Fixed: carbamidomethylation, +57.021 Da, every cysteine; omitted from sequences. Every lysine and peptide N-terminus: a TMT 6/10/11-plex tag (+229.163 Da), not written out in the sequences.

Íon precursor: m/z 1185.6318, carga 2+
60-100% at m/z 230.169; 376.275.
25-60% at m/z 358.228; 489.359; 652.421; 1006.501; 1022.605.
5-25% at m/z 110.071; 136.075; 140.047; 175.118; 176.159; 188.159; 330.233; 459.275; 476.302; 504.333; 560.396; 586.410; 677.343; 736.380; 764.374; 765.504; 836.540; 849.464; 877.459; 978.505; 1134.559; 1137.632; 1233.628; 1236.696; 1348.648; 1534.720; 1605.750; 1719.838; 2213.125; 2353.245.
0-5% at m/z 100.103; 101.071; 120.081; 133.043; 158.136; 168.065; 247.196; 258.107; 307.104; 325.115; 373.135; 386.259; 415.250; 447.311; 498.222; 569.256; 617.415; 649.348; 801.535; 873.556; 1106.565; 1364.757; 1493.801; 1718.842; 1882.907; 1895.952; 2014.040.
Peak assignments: intact tag (230.17); y1 (376.28); y3 (652.42); b1 (358.23); y2 (489.36); y7 (1022.61); b6 (1006.50); b7 (1134.56); b4 (764.37); a1 (330.23); y5 (836.54); b5 (877.46); b3 (677.34); b9 (1348.65); b2 (459.28); y4 (765.50); y8 (1137.63); b8 (1233.63); a4 (736.38); b12 (1605.75); a5 (849.46); Imm-Y (136.08); b11 (1534.72); y9 (1236.70); a6 (978.51); a3 (649.35); y10 (1364.76); b13 (1718.84); y11 (1493.80); a7 (1106.57); EQ internal (258.11); DGEA internal (373.14); Imm-Q (101.07)
Best match: QTW[Dioxidation]SLEQVDGEAIYLK [90%]
Mods: dioxidation on W3; Calculated mass: 2369.2520 Da; Bond coverage: 14 of 15; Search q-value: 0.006; Species: Nematostella vectensis; Measured neutral mass: 2369.249 Da; Residues the ladder does not order: G10-E11

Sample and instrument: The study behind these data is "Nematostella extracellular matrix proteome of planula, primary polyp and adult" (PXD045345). The biological source of the sample is Nematostella vectensis. Sample details: material: decellularized mesoglea (extracellular matrix). The enzyme used for digestion was trypsin. The instrument used was Q Exactive.